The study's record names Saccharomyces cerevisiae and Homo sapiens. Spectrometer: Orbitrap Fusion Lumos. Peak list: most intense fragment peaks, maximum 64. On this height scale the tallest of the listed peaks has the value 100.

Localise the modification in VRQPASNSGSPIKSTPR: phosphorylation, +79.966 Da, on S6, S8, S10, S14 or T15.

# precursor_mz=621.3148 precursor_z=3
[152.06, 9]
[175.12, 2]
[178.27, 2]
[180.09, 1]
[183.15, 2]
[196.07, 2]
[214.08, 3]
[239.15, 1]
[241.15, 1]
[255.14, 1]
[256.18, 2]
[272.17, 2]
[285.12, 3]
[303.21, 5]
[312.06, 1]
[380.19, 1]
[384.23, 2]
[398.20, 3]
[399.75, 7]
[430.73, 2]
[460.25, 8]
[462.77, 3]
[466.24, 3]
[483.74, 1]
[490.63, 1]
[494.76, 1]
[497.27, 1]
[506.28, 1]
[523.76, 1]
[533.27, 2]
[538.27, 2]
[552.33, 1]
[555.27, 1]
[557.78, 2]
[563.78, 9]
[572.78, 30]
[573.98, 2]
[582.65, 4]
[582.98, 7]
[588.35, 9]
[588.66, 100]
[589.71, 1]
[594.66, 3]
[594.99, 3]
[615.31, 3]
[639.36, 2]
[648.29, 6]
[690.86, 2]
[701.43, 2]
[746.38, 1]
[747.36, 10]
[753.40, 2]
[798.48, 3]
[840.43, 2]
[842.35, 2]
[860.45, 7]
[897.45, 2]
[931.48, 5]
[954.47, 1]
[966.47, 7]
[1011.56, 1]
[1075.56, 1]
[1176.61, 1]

Supporting ion data: b8 at 840.43 and b9 at 897.45. Fit: S10, not S8. b7 at 753.40, b8 at 840.43 and b9 at 897.45 can be explained by S10 but not by S6. For y7++ at 399.75, y4 at 460.25 and y5 at 588.35, S10 gives a match and placement on S14 gives none. The site turns out to be S10: VRQPASNSGS(+79.97)PIKSTPR.

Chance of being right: 0.99
Annotated peaks:
175.12  y1
239.15  b2-NH3
241.15  b4++
255.14  y2-NH3
256.18  b2
272.17  y2
312.06  internal SGS(+79.97)
384.23  b3
399.75  y7++
460.25  y4
462.77  y9-H3PO4++
483.74  b10-H3PO4++
506.28  y10-H3PO4++
552.33  b5
555.27  y10++
588.35  y5
588.66  precursor-H3PO4+++
615.31  precursor-H2O+++
639.36  b6
690.86  y14-H3PO4++
701.43  y6
753.40  b7
798.48  y7
840.43  b8
897.45  b9
966.47  b10-H3PO4
1011.56  y10-H3PO4
1176.61  b12-H3PO4